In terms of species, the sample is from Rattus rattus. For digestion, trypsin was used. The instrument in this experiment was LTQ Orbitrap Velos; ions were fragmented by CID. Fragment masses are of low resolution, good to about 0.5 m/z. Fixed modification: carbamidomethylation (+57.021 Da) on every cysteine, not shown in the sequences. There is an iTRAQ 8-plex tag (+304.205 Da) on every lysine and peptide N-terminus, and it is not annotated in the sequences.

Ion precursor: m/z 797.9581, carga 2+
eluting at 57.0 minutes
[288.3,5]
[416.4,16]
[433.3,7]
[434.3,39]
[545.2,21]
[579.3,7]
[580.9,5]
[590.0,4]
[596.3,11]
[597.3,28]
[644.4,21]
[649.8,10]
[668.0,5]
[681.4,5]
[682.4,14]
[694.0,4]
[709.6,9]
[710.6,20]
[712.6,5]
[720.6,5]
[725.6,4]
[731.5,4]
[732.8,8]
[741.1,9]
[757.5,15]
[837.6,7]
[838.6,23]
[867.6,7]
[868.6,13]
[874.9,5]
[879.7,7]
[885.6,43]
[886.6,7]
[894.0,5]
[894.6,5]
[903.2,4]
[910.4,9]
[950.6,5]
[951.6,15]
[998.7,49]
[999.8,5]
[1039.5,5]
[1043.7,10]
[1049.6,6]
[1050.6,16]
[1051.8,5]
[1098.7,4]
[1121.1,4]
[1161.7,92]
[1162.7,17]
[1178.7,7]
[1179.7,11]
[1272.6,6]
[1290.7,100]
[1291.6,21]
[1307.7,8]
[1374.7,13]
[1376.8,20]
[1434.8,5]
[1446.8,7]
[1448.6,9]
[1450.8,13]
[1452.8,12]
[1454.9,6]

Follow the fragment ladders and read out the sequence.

With m/z 797.9581 and charge 2+, the precursor has a neutral mass of 1593.902 Da.

With water plus a proton (19.018) as the starting point, the y ladder from the C-terminus reads:
y2 288.3: +269.3 = a gap that fits L/I + R (order open)
y3 416.4: +128.1 = Q
y4 545.2: +128.8 = E
y5 644.4: +99.2 = V
y6 757.5: +113.1 = L/I
y7 885.6: +128.1 = Q
y8 998.7: +113.1 = L/I
y9 1161.7: +163.0 = Y
Delta mass, final y ion to intact peptide (MH+): 433.2 = E with the terminal +304.21

Take a proton (1.007) as the start and read the b series from the N-terminus:
b1 434.3: +433.3 = E with the terminal +304.21
b2 597.3: +163.0 = Y
b3 710.6: +113.3 = L/I
b4 838.6: +128.0 = Q
b5 951.6: +113.0 = L/I
b6 1050.6: +99.0 = V
b7 1179.7: +129.1 = E
b8 1307.7: +128.0 = Q
The whole peptide (MH+ - H2O) lies 269.2 above the last b ion, matching a gap that fits L/I + R (order open)

The steps fix EYLQLVEQ[gap 269.3], where a mass stands for residues that they leave open. Mass does not tell L from I, so L stands for either.

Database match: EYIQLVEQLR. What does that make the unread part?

LR accounts for the 269.3 gap (calc. 269.185).
The whole peptide comes to 1593.903 Da, against 1593.902 measured.

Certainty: 99%
Annotated peaks: {"y2": 288.3, "y3": 416.4, "y4": 545.2, "y5": 644.4, "y6": 757.5, "y7": 885.6, "y8": 998.7, "y9": 1161.7, "b1": 434.3, "b2": 597.3, "b3": 710.6, "b4": 838.6, "b5": 951.6, "b6": 1050.6, "b7": 1179.7, "b8": 1307.7, "y7-H2O": 867.6, "y7-NH3": 868.6, "b2-H2O": 579.3, "b8-NH3": 1290.7, "a3": 682.4, "y7 isotope": 886.6, "y8 isotope": 999.8, "b8-NH3 isotope": 1291.6}